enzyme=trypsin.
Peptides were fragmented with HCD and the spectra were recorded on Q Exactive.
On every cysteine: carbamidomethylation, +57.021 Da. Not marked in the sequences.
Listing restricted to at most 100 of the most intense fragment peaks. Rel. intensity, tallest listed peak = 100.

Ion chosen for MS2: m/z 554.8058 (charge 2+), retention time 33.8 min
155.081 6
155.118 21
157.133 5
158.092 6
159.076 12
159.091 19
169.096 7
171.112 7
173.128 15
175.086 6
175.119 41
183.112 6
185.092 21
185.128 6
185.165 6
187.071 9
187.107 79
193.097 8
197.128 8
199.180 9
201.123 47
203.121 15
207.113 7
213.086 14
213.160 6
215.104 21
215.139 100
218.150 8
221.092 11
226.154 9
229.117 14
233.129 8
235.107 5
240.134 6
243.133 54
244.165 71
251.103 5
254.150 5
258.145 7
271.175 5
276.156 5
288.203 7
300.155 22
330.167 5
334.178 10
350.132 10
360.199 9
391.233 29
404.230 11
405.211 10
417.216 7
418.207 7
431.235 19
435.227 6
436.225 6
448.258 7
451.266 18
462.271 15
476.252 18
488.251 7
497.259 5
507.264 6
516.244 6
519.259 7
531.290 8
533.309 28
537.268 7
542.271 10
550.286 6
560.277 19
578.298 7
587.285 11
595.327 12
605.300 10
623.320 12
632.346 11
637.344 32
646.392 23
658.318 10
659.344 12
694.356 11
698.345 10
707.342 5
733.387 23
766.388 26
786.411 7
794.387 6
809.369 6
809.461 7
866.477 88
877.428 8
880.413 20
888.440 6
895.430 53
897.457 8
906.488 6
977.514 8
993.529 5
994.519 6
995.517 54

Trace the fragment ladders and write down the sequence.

Precursor: m/z 554.8058; charge: 2+; neutral mass: 1107.597 Da.

The y series is read from the C-terminus and starts from water plus a proton (19.018):
y2 244.165: +225.147 = possibly K + P (order not shown)
y3 391.233: +147.068 = F
y4 462.271: +71.038 = A
y5 533.309: +71.038 = A
y6 646.392: +113.083 = L/I
y7 809.461: +163.069 = Y
y8 866.477: +57.016 = G
y9 995.517: +129.040 = E
Step from the final y ion to the whole peptide (MH+): 113.09 = L/I

b series, read from the N-terminus, beginning at a proton (1.007):
b2 243.133: +242.126 = possibly E + L/I, or K + N (order not shown)
b3 300.155: +57.022 = G

These steps get as far as LEGYLAAF(225.147 Da), leaving the gaps open. L = Leu or Ile.

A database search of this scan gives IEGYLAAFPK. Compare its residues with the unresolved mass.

225.147: PK, 225.148 by calculation
The whole peptide comes to 1107.596 Da, against 1107.597 measured.

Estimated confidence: secure, 99%
Peak assignments: 215.139 [a2]; 226.154 [y2-H2O]; 243.133 [b2]; 244.165 [y2]; 300.155 [b3]; 334.178 [internal GYL]; 350.132 [internal EGY]; 391.233 [y3]; 405.211 [internal GYLA]; 462.271 [y4]; 533.309 [y5]; 646.392 [y6]; 809.461 [y7]; 866.477 [y8]; 977.514 [y9-H2O]; 995.517 [y9]